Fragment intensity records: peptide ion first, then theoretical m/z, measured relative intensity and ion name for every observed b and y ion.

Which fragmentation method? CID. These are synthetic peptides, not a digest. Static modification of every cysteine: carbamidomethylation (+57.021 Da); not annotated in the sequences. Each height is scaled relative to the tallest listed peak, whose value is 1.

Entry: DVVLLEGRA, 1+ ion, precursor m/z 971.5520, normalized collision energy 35
882.504 [0.23] (b8)
856.525 [1.00] (y8)
757.457 [0.04] (y7)
726.403 [0.01] (b7)
669.382 [0.03] (b6)
658.388 [0.03] (y6)
545.304 [0.02] (y5)
540.339 [0.05] (b5)
432.220 [0.01] (y4)
427.255 [0.09] (b4)
314.171 [0.06] (b3)
303.178 [0.08] (y3)

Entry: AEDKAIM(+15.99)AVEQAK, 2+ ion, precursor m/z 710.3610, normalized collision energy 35
1273.609 [0.17] (b12)
1219.635 [0.02] (y11)
1202.572 [0.10] (b11)
1074.514 [0.20] (b10)
976.513 [0.80] (y9)
945.471 [0.32] (b9)
905.476 [0.63] (y8)
846.403 [0.10] (b8)
792.392 [0.56] (y7)
775.365 [0.15] (b7)
674.842 [0.10] (y12^2)
645.357 [0.32] (y6)
637.308 [0.10] (b12^2)
628.330 [0.41] (b6)
610.321 [1.00] (y11^2)
601.790 [0.10] (b11^2)
574.320 [0.17] (y5)
552.808 [0.39] (y10^2)
515.246 [0.29] (b5)
475.251 [0.29] (y4)
473.239 [0.02] (b9^2)
444.209 [0.12] (b4)
346.208 [0.10] (y3)
316.114 [0.05] (b3)

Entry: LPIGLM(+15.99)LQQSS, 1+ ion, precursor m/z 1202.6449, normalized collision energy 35
1097.602 [0.60] (b10)
1089.561 [0.23] (y10)
1010.570 [1.00] (b9)
992.508 [0.37] (y9)
882.512 [0.64] (b8)
879.424 [0.23] (y8)
822.403 [0.04] (y7)
754.453 [0.36] (b7)
709.319 [0.15] (y6)
641.369 [0.32] (b6)
562.283 [0.03] (y5)
494.334 [0.03] (b5)
449.199 [0.03] (y4)
381.250 [0.03] (b4)

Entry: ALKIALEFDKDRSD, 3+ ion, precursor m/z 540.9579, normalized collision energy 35
1011.438 [0.02] (y8)
1001.567 [0.03] (b9)
886.540 [0.01] (b8)
882.395 [0.07] (y7)
775.415 [0.07] (y13^2)
744.414 [0.19] (b13^2)
739.471 [0.09] (b7)
735.327 [0.10] (y6)
718.873 [0.94] (y12^2)
700.898 [0.08] (b12^2)
654.825 [1.00] (y11^2)
622.848 [0.11] (b11^2)
620.300 [0.14] (y5)
610.429 [0.10] (b6)
598.283 [0.56] (y10^2)
565.334 [0.03] (b10^2)
562.765 [0.18] (y9^2)
506.223 [0.15] (y8^2)
501.287 [0.11] (b9^2)
497.345 [0.21] (b5)
492.205 [0.15] (y4)
443.773 [0.04] (b8^2)
441.701 [0.35] (y7^2)
426.307 [0.18] (b4)
377.178 [0.07] (y3)
370.239 [0.02] (b7^2)
368.167 [0.03] (y6^2)
313.223 [0.04] (b3)
310.654 [0.07] (y5^2)
249.176 [0.02] (b5^2)
185.128 [0.05] (b2)
157.115 [0.03] (b3^2)

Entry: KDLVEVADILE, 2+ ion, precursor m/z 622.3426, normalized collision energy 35
1096.625 [0.50] (b10)
983.541 [1.00] (b9)
887.472 [0.02] (y8)
870.457 [0.18] (b8)
788.404 [0.17] (y7)
755.430 [0.22] (b7)
684.393 [0.41] (b6)
659.361 [0.19] (y6)
585.324 [0.25] (b5)
560.293 [0.25] (y5)
548.816 [0.60] (b10^2)
492.274 [0.27] (b9^2)
489.255 [0.10] (y4)
456.282 [0.20] (b4)
435.732 [0.03] (b8^2)
374.229 [0.04] (y3)
357.213 [0.02] (b3)
261.145 [0.29] (y2)
244.129 [0.02] (b2)

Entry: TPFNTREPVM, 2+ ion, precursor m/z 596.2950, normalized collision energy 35
1042.532 [0.13] (b9)
993.482 [0.20] (y8)
943.463 [0.01] (b8)
846.410 [0.48] (b7)
732.371 [0.22] (y6)
717.368 [0.09] (b6)
631.323 [0.10] (y5)
561.267 [0.03] (b5)
545.771 [0.43] (y9^2)
521.769 [1.00] (b9^2)
497.245 [0.09] (y8^2)
475.222 [0.04] (y4)
472.235 [0.33] (b8^2)
460.219 [0.06] (b4)
423.709 [0.04] (b7^2)
359.188 [0.03] (b6^2)
346.176 [0.17] (b3)
249.127 [0.03] (y2)
199.108 [0.04] (b2)

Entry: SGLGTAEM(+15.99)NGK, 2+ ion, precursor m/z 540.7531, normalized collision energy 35
877.372 [0.03] (b9)
823.361 [1.00] (y8)
766.340 [0.37] (y7)
763.329 [0.03] (b8)
665.292 [0.77] (y6)
616.294 [0.07] (b7)
594.255 [0.47] (y5)
497.237 [0.10] (y10^2)
487.251 [0.13] (b6)
468.726 [0.73] (y9^2)
465.213 [0.20] (y4)
416.214 [0.17] (b5)
412.184 [0.10] (y8^2)
318.177 [0.07] (y3)
315.166 [0.13] (b4)
258.145 [0.17] (b3)
204.134 [0.03] (y2)

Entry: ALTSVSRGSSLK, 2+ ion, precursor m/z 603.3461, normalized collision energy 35
1059.579 [0.52] (b11)
1021.564 [0.34] (y10)
946.495 [0.23] (b10)
920.516 [0.27] (y9)
859.463 [0.10] (b9)
833.484 [0.17] (y8)
772.431 [0.04] (b8)
734.416 [0.40] (y7)
715.410 [0.10] (b7)
647.383 [0.05] (y6)
567.828 [0.22] (y11^2)
559.309 [0.08] (b6)
530.293 [0.03] (b11^2)
511.285 [1.00] (y10^2)
491.282 [0.10] (y5)
473.751 [0.01] (b10^2)
472.277 [0.02] (b5)
460.762 [0.18] (y9^2)
434.261 [0.02] (y4)
417.246 [0.03] (y8^2)
386.719 [0.02] (b8^2)
373.208 [0.02] (b4)
367.711 [0.27] (y7^2)
358.208 [0.07] (b7^2)
347.229 [0.06] (y3)
286.176 [0.06] (b3)
260.197 [0.05] (y2)
185.128 [0.04] (b2)